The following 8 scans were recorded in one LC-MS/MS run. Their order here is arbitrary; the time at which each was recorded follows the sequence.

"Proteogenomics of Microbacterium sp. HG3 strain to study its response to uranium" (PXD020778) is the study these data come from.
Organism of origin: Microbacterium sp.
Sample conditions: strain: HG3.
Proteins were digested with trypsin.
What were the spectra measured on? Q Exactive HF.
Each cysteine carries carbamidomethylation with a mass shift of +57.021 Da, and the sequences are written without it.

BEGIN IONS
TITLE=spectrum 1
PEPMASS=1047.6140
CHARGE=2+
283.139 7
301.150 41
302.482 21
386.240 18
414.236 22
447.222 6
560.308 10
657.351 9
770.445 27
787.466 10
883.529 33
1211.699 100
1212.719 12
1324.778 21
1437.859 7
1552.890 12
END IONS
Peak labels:
447.222 y4
560.308 y5
787.466 y7
1211.699 y11
1324.778 y12
1437.859 y13
1552.890 y14
301.150 b3
414.236 b4
657.351 b6
770.445 b7
883.529 b8
283.139 b3-H2O
386.240 a4
Suggested sequence: VSNIKDLLPIVDKVIQDGK (confident, 99%)
RT (min): 92.2

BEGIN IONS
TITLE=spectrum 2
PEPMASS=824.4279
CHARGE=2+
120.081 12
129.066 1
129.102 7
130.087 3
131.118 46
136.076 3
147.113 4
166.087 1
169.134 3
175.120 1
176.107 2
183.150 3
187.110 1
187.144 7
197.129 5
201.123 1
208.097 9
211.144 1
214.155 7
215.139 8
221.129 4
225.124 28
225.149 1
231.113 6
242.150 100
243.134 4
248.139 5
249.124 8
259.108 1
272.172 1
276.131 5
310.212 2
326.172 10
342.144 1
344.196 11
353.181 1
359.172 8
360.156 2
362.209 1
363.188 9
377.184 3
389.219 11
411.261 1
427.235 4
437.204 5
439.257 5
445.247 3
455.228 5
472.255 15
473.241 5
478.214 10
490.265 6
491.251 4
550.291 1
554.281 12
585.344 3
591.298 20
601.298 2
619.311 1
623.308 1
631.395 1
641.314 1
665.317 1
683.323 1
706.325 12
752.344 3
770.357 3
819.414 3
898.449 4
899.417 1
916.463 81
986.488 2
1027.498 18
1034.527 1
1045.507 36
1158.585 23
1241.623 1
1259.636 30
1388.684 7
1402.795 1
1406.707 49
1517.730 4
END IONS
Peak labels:
147.113 y1
363.188 y3
478.214 y4
591.298 y5
706.325 y6
819.414 y7
916.463 y8
1045.507 y9
1158.585 y10
1259.636 y11
1406.707 y12
242.150 b2
389.219 b3
490.265 b4
129.102 y1-H2O
130.087 y1-NH3
898.449 y8-H2O
1027.498 y9-H2O
1241.623 y11-H2O
1388.684 y12-H2O
1517.730 y13-NH3
225.124 b2-NH3
472.255 b4-H2O
473.241 b4-NH3
585.344 b5-H2O
214.155 a2
183.150 internal PL-CO
187.144 internal TI-CO
197.129 internal TI-H2O
211.144 internal PL
215.139 internal TI
221.129 internal FT-CO
231.113 internal FT-H2O
243.134 internal IE
249.124 internal FT
326.172 internal PLD
344.196 internal FTI-H2O
359.172 internal QFT-H2O
362.209 internal FTI
377.184 internal QFT
439.257 internal PLDL
491.251 internal FTIE
554.281 internal PLDLD
641.314 internal PLDLDS
120.081 F immonium
Suggested sequence: IQFTIEPLDLDSEK (confident, 99%)
RT (min): 91.4

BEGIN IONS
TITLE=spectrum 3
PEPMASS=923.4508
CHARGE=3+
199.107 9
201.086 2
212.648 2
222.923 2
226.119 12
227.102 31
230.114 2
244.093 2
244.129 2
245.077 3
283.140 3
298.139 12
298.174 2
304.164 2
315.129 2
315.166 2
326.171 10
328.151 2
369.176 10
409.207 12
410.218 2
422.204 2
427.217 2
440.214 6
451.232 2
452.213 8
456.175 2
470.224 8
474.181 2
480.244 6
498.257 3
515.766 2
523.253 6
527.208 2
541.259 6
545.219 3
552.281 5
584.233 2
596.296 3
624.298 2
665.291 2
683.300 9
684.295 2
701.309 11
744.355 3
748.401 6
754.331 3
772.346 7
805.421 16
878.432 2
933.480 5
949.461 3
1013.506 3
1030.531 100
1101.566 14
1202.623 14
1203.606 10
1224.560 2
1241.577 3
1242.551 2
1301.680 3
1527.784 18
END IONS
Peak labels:
304.164 y2
451.232 y3
226.119 y3++
552.281 y4
326.171 y5++
748.401 y6
805.421 y7
933.480 y8
1030.531 y9
515.766 y9++
1101.566 y10
1202.623 y11
1301.680 y12
1527.784 y14
244.093 b3
474.181 b5
545.219 b6
701.309 b8
772.346 b9
1241.577 b14
1013.506 y9-NH3
456.175 b5-H2O
527.208 b6-H2O
584.233 b7-H2O
683.300 b8-H2O
754.331 b9-H2O
744.355 a9
199.107 internal TP
201.086 internal EA
227.102 internal PE
230.114 internal TAG
244.129 internal AAT
245.077 internal DE
283.140 internal PQG
298.139 internal APE
298.174 internal PVT
328.151 internal TPE
369.176 internal APEA
427.217 internal TPEV
470.224 internal PEAAT
498.257 internal PEVTA
Suggested sequence: GADETAGVAPEAATPEVTAPQGPVTFER (confident, 99%)
RT (min): 69.6

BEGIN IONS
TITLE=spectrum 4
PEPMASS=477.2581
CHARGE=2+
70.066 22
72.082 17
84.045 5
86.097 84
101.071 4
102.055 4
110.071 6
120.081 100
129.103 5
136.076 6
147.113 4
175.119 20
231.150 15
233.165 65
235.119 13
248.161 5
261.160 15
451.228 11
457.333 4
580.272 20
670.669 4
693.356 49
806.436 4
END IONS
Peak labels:
175.119 y1
451.228 y3
580.272 y4
693.356 y5
806.436 y6
261.160 b2
233.165 a2
84.045 E-H2O immonium
86.097 L/I immonium
102.055 E immonium
120.081 F immonium
Suggested sequence: FLLEFER (confident, 99%)
RT (min): 73.7

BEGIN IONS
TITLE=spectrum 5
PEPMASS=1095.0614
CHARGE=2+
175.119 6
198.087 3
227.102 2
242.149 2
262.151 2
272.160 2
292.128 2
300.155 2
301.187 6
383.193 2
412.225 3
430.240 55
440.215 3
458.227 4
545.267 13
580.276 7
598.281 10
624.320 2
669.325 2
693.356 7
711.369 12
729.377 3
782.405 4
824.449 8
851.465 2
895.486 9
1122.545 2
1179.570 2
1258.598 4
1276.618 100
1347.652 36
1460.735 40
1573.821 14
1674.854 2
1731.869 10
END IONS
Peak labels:
175.119 y1
430.240 y4
545.267 y5
1122.545 y10
1179.570 y11
1276.618 y12
1347.652 y13
1460.735 y14
1573.821 y15
1674.854 y16
458.227 b5
729.377 b8
412.225 y4-H2O
1258.598 y12-H2O
198.087 b3-H2O
440.215 b5-H2O
598.281 b7-H2O
711.369 b8-H2O
824.449 b9-H2O
895.486 b10-H2O
272.160 internal TGL
300.155 internal GLE
Suggested sequence: GTGLEGTILAPGTLTFDDPTGR (confident, 99%)
RT (min): 97.9

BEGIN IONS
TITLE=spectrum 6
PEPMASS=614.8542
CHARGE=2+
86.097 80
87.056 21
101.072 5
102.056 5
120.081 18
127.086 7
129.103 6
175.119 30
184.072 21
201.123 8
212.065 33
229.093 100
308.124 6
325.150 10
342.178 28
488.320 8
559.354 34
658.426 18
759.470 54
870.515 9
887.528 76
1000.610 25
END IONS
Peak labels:
175.119 y1
488.320 y4
559.354 y5
658.426 y6
759.470 y7
887.528 y8
1000.610 y9
229.093 b2
342.178 b3
212.065 b2-NH3
325.150 b3-NH3
87.056 a1
201.123 internal TV
86.097 L/I immonium
101.072 Q immonium
Suggested sequence: NNLQTVASLLR (confident, 99%)
RT (min): 73.1

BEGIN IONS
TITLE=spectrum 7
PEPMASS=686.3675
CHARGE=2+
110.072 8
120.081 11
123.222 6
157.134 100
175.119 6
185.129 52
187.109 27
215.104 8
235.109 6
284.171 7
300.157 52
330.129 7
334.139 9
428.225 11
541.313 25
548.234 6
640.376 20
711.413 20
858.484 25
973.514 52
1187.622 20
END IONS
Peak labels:
284.171 y2
428.225 y4
541.313 y5
640.376 y6
711.413 y7
858.484 y8
973.514 y9
1187.622 y11
185.129 b2
300.157 b3
157.134 a2
187.109 internal DV-CO
215.104 internal DV
330.129 internal DVD
334.139 internal DFA
110.072 H immonium
120.081 F immonium
Suggested sequence: ALDVDFAVLSGHK (confident, 99%)
RT (min): 68.0

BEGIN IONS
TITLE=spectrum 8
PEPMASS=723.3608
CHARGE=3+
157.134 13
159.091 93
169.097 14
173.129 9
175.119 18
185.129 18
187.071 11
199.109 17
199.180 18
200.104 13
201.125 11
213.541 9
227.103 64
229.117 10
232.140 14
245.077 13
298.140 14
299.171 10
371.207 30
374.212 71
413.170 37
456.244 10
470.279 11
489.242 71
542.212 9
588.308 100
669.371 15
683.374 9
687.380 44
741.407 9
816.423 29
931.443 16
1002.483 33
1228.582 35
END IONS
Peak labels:
175.119 y1
232.140 y2
374.212 y4
489.242 y5
588.308 y6
687.380 y7
816.423 y8
931.443 y9
1002.483 y10
1228.582 y12
185.129 b2
371.207 b3
470.279 b4
669.371 b7
157.134 a2
169.097 internal AP
187.071 internal AD
199.109 internal PE-CO
200.104 internal GAA
201.125 internal EV-CO
227.103 internal PE
229.117 internal EV
245.077 internal DE
298.140 internal EAP
299.171 internal VGAA
413.170 internal PEAD
542.212 internal PEADE
159.091 W immonium
Suggested sequence: IAWVGAAAEAPEADEVVDAAGR (confident, 99%)
RT (min): 80.6